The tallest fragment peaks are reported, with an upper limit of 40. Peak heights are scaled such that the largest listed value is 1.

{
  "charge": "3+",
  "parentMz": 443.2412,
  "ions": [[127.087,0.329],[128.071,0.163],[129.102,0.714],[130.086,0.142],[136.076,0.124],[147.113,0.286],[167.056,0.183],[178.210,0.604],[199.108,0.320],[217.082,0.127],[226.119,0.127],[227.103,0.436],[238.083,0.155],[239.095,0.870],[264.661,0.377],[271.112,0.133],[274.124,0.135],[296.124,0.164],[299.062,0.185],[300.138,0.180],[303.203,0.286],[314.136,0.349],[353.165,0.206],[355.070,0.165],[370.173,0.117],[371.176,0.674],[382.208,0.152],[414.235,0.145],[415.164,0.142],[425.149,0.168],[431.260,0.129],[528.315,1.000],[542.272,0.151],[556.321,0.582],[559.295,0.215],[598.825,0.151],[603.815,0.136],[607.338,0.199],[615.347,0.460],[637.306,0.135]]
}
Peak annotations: -
Matches: no reliable match
Measured neutral mass: 1326.702 Da

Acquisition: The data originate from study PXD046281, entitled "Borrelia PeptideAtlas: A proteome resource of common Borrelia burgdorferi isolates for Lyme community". Taxonomy: Borreliella burgdorferi. Recorded for this sample: run type: fraction series; strain: B31-5A4; extract: total proteome, high pH reversed-phase fractionation; fraction: fraction 3.